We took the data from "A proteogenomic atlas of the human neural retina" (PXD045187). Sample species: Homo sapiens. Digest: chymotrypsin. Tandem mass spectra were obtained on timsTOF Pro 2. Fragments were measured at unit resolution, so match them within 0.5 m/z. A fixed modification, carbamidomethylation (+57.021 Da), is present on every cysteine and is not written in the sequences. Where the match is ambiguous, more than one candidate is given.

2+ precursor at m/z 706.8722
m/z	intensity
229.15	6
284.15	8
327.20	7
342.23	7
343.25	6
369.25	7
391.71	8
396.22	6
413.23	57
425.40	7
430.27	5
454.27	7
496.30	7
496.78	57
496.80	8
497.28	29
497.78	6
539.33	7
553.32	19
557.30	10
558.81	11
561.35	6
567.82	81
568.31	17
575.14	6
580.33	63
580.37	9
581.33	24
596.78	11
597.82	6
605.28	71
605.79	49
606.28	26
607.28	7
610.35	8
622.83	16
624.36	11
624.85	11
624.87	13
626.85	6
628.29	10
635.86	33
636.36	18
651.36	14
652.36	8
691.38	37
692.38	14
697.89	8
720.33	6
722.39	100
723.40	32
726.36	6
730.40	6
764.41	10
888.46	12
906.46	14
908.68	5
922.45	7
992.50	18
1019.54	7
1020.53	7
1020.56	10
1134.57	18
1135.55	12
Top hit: AAPKPDAAPSIDLF (confidence 0.99)
PTMs: none
Formula: C65H101N15O20
Mass error: -3.5 ppm
Intensity explained: 41%
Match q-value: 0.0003
From protein: Clathrin coat assembly protein AP180 (SNAP91, O60641)
Protein positions: 576-589
Protein's organism: Homo sapiens
Cleavage: one end was not made by the enzyme
What each peak is:
- b12++, 567.82
- b6, 580.33
- b13++, 624.36
- y12-H2O++, 626.85
- y12++, 635.86
- b7, 651.36
- b7 iso1, 652.36
- y6, 691.38
- y6 iso1, 692.38
- precursor-H2O++, 697.89
- b8, 722.39
- b8 iso1, 723.40
- b10-H2O, 888.46
- b10, 906.46
- b11, 1019.54
- b12, 1134.57
- b12 iso1, 1135.55